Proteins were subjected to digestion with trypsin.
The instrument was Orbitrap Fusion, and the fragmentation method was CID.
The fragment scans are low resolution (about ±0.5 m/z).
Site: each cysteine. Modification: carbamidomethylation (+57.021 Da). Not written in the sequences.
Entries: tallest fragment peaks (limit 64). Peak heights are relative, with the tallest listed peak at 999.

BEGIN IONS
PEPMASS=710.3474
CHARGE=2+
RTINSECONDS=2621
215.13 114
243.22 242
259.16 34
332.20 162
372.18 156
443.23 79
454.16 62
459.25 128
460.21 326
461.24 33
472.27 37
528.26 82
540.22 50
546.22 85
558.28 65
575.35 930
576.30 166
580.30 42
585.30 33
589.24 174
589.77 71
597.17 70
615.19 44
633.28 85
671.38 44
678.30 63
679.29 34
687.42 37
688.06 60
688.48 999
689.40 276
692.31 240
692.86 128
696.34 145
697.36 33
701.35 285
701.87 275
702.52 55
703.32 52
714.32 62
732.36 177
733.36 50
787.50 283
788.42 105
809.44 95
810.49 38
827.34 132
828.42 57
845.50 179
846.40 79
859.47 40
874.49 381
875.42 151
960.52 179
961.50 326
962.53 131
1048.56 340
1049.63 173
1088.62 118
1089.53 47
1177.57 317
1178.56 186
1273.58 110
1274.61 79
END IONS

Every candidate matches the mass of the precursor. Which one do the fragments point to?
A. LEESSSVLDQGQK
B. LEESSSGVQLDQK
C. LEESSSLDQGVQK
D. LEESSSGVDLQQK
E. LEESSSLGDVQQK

Candidate A, LEESSSVLDQGQK. Totals of matched b and y ions: 20 for A, 12 for B, 12 for C, 12 for D and 12 for E.

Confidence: very high, 99%
Peak annotations: y6 (688.48), y5 (575.35), y8 (874.49), y10 (1048.56), y9 (961.50), y4 (460.21), y11 (1177.57), precursor-H2O++ (701.35), y7 (787.50), y6 iso1 (689.40), b2 (243.22), y11 iso1 (1178.56), b8 (845.50), b9 (960.52), b7 (732.36), y11++ (589.24), y10 iso1 (1049.63), y5 iso1 (576.30), y3 (332.20), b3 (372.18), y8 iso1 (875.42), y9 iso1 (962.53), b4 (459.25), b10 (1088.62), a2 (215.13), b12 (1273.58), y7 iso1 (788.42), b6 (633.28), b5 (546.22), b5-H2O (528.26), y4-NH3 (443.23), b12 iso1 (1274.61), b8 iso1 (846.40), y5-NH3 (558.28), b7-H2O (714.32), b7 iso1 (733.36), b10 iso1 (1089.53), b6-H2O (615.19), y6-NH3 (671.38), y11-H2O++ (580.30), y4 iso1 (461.24)